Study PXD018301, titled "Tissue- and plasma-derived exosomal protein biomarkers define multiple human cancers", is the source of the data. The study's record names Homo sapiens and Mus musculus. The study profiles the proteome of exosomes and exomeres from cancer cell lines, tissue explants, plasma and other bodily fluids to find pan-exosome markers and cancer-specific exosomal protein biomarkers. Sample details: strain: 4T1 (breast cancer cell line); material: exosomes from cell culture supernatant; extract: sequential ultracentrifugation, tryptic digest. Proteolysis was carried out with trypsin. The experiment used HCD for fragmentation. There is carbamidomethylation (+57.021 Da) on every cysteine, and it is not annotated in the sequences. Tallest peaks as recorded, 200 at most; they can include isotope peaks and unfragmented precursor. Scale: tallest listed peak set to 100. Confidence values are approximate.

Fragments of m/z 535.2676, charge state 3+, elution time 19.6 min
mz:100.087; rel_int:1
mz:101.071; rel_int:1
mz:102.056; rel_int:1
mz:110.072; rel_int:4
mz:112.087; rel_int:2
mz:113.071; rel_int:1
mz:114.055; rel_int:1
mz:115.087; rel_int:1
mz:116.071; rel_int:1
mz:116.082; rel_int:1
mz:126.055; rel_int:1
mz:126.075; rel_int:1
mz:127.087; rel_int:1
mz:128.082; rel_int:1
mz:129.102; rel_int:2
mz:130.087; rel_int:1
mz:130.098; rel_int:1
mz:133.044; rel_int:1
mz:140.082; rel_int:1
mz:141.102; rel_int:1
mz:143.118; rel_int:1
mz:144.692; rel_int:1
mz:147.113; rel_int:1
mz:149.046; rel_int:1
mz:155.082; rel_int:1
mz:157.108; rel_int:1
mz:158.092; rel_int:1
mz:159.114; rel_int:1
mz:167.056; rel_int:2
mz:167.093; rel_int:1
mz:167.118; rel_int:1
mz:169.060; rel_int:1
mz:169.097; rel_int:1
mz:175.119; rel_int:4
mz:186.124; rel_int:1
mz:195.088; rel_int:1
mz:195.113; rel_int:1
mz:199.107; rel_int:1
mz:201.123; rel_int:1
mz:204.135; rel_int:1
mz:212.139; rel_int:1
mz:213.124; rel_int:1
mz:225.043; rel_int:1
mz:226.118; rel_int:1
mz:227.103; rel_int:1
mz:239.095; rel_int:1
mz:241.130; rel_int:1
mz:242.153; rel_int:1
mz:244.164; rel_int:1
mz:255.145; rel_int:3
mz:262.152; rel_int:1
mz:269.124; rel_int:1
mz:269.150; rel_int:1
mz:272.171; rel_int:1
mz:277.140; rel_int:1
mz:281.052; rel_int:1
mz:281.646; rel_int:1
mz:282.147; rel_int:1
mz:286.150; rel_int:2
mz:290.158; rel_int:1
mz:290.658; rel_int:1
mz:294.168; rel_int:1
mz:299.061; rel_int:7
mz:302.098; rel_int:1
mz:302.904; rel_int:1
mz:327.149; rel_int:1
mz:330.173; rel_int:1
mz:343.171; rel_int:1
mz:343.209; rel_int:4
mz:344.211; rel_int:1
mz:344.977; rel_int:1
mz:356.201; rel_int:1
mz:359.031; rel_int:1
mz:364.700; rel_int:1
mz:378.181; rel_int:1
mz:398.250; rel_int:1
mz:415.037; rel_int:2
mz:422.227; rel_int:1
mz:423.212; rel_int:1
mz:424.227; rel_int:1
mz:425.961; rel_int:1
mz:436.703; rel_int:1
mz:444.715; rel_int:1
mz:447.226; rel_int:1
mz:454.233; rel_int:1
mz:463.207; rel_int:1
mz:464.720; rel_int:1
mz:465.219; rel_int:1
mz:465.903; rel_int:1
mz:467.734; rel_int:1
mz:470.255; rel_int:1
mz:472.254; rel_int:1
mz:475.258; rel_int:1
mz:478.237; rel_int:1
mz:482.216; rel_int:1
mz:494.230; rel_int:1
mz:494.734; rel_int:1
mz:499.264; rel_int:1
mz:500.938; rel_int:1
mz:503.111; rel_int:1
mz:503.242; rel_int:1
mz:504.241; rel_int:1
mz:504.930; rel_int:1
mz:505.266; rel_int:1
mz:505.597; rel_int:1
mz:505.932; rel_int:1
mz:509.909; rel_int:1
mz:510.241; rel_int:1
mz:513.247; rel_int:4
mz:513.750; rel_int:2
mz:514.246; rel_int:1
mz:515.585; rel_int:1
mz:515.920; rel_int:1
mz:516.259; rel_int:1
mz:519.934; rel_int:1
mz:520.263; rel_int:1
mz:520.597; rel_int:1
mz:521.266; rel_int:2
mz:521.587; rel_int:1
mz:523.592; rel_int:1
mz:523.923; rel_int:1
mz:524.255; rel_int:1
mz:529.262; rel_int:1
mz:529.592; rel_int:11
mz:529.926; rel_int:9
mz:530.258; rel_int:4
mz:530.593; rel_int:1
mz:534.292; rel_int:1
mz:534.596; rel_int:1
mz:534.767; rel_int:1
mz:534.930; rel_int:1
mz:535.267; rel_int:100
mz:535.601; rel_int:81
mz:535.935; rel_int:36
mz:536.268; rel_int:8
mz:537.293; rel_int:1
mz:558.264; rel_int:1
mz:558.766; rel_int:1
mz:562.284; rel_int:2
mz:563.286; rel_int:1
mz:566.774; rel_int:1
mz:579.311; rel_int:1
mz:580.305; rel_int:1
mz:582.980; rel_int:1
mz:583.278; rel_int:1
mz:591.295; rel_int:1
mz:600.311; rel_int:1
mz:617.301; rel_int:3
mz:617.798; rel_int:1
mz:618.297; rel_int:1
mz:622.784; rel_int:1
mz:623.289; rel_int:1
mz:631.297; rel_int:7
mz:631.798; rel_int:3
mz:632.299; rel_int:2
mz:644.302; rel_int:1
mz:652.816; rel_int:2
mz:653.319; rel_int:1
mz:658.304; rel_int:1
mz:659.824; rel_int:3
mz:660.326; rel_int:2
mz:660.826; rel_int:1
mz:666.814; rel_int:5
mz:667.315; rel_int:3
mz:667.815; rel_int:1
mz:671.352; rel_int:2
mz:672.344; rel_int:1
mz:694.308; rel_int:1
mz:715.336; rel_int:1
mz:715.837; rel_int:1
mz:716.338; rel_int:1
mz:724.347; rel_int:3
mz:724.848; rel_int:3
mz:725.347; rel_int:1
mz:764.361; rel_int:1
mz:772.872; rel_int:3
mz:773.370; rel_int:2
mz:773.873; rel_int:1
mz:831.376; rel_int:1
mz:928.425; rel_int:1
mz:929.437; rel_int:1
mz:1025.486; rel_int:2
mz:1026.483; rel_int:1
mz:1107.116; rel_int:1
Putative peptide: REHRPPCAQEAPR
Confidence: 0.99
Other possibilities: nothing close
Molecular formula: C65H106N26O20S
Monoisotopic mass: 1602.7797 Da
Precursor mass error: +0.8 ppm
Bonds covered: 12 of 12
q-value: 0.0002
Protein match: Sequestosome-1 (Sqstm1, Q64337)
Protein positions: 107-119
Species: Mus musculus
Neutral mass: 1602.781 Da
Residues the ladder does not order: none
Matched peaks: immonium Q = 101.071 | immonium E = 102.056 | immonium H = 110.072 | immonium R-NH3 = 112.087 | immonium C(cam) = 133.044 | int AP-CO = 141.102 | y1-H2O = 157.108 | y1-NH3 = 158.092 | int PP-CO = 167.118 | int AP = 169.097 | y1 = 175.119 | int PP = 195.113 | y2-NH3 = 255.145 | b2-NH3 = 269.124 | y2 = 272.171 | b4-NH3^2 = 281.646 | b4-NH3^2+i = 282.147 | b2 = 286.150 | b4^2 = 290.158 | b4^2+i = 290.658 | int HR = 294.168 | b5-NH3^2 = 330.173 | y3 = 343.209 | y3+i = 344.211 | b3 = 423.212 | y8^2 = 464.720 | y8^2+i = 465.219 | y4 = 472.254 | b8-NH3^2 = 494.230 | y9-H2O^2 = 504.241 | y9^2 = 513.247 | y9^2+i = 513.750 | int EHRP = 520.263 | p-H2O^3 = 529.262 | p-NH3^3 = 529.592 | p-NH3^3+i = 529.926 | p-NH3^3+2i = 530.258 | p-NH3^3+3i = 530.593 | p^3 = 535.267 | p^3+i = 535.601 | p^3+2i = 535.935 | p^3+3i = 536.268 | b9-NH3^2 = 558.264 | b9-NH3^2+i = 558.766 | b4-NH3 = 562.284 | b4-NH3+i = 563.286 | b9^2 = 566.774 | b4 = 579.311 | y5-NH3 = 583.278 | y10^2 = 591.295 | y5 = 600.311 | b10-NH3^2 = 622.784 | b10^2 = 631.297 | b10^2+i = 631.798 | b10^2+2i = 632.299 | b11-NH3^2 = 658.304 | y11^2 = 659.824 | y11^2+i = 660.326 | y11^2+2i = 660.826 | b11^2 = 666.814 | b11^2+i = 667.315 | b11^2+2i = 667.815 | y6 = 671.352 | b12^2 = 715.336 | y12-NH3^2 = 715.837 | y12-NH3^2+i = 716.338 | y12^2 = 724.347 | y12^2+i = 724.848 | y12^2+2i = 725.347 | y7 = 831.376 | y8 = 928.425 | y9 = 1025.486 | y9+i = 1026.483